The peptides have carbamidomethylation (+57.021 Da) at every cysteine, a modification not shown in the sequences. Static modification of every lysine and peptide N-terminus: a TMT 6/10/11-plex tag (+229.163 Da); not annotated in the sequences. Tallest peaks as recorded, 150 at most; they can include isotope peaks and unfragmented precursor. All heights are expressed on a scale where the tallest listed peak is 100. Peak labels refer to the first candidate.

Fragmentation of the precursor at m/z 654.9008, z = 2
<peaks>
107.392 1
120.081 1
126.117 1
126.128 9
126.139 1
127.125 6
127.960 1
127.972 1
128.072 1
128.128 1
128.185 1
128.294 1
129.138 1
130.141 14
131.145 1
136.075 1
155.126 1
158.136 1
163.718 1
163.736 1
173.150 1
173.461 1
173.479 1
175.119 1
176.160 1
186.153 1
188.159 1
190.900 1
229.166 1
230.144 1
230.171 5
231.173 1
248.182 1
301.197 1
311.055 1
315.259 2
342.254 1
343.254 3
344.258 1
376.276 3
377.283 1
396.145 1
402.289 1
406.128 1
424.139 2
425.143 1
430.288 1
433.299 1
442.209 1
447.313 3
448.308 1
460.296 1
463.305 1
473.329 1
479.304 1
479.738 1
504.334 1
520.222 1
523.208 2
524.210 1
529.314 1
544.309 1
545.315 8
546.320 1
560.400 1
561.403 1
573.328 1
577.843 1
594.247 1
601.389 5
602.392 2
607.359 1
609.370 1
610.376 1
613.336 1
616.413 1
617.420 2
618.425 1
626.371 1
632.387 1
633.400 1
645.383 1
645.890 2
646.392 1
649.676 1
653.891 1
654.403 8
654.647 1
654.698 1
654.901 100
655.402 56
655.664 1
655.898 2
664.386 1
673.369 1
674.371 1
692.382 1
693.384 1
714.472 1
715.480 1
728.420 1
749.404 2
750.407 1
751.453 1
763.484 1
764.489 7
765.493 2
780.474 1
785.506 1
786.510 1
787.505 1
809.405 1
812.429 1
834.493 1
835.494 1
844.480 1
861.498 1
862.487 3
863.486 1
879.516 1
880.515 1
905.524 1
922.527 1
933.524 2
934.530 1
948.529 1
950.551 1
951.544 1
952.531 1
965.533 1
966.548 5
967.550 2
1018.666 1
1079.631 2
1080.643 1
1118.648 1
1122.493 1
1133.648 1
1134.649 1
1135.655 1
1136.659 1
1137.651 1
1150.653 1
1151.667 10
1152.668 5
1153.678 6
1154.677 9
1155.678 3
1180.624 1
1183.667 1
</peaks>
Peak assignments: 376.276 is y1 +K | 447.313 is y2 +A | 560.400 is y3 +L | 617.420 is y4 +G | 764.489 is y5 +F | 879.516 is y6 +D | 966.548 is y7 +S | 343.254 is b1 +L | 430.288 is b2 +S | 545.315 is b3 +D | 692.382 is b4 +F | 749.404 is b5 +G | 862.487 is b6 +L | 933.524 is b7 +A | 861.498 is y6-H2O | 948.529 is y7-H2O | 844.480 is b6-H2O | 315.259 is a1 | 402.289 is a2 | 664.386 is a4 | 834.493 is a6 | 645.890 is prec-H2O(2+) | 654.901 is prec(2+) | 120.081 is F immonium | 230.171 is whole tag | 126.117 is reporter | 126.128 is reporter | 127.125 is reporter | 128.128 is reporter | 129.138 is reporter | 130.141 is reporter | 131.145 is reporter | 231.173 is whole tag isotope | 344.258 is b1 isotope | 377.283 is y1 isotope | 546.320 is b3 isotope | 561.403 is y3 isotope | 618.425 is y4 isotope | 646.392 is prec-H2O(2+) isotope | 655.402 is prec(2+) isotope | 693.384 is b4 isotope | 750.407 is b5 isotope | 765.493 is y5 isotope | 835.494 is a6 isotope | 863.486 is b6 isotope | 880.515 is y6 isotope | 934.530 is b7 isotope | 967.550 is y7 isotope
Plausible peptides:
1) LSDFGLAK [99%]
Mass error: +1.2 ppm | Matched intensity: 75% | Bond coverage: 7 of 7 | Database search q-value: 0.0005 | Order taken from the database: none

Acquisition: Sample organism: Chlamydomonas reinhardtii. Conditions of this sample: material: extracellular vesicles from culture medium. Cleavage enzyme: trypsin. For these measurements the instrument was Orbitrap Fusion and fragmentation was done by HCD.